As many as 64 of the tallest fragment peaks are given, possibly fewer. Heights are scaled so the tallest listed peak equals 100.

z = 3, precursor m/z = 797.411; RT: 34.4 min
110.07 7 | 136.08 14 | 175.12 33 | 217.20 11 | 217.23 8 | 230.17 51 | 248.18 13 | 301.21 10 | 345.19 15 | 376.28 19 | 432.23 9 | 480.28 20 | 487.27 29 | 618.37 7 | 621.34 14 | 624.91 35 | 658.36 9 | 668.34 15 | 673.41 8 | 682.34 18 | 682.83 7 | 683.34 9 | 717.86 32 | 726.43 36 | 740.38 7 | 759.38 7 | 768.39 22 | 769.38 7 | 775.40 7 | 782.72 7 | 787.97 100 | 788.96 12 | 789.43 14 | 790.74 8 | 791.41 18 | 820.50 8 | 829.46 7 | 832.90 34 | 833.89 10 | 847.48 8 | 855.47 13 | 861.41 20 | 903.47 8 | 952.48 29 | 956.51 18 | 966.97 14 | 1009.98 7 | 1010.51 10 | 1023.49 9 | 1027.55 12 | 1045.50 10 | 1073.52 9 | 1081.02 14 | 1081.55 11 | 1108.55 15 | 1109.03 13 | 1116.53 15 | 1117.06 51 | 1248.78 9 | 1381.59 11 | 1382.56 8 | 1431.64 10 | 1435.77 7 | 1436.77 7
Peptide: [+229.1629]-AADK[+229.1629]DN[-17.0265]C[+57.0215]FATEGPNLVAR [likely, 75%]
Fragment ions: 175.12 -> y1, 230.17 -> cleaved tag, 301.21 -> b1, 480.28 -> b5++, 487.27 -> b3, 682.34 -> b8++, 717.86 -> b9++, 726.43 -> y7, 759.38 -> b10-H2O++, 768.39 -> b10++, 791.41 -> precursor-H2O+++, 832.90 -> b11++, 855.47 -> y8, 861.41 -> b12++, 952.48 -> y15++, 956.51 -> y9, 966.97 -> b14++, 1009.98 -> y16++, 1010.51 -> y10-NH3, 1023.49 -> b15++, 1027.55 -> y10, 1045.50 -> y17++, 1108.55 -> b17++, 1431.64 -> y13

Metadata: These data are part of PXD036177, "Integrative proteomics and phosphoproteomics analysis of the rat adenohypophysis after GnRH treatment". The analysed material came from Rattus norvegicus. The sample: material: adenohypophysis; multiplexed conditions: negative control and GnRH (gonadorelin) treated. Proteolysis was carried out with trypsin. Instrument: Q Exactive HF (fragmentation by HCD).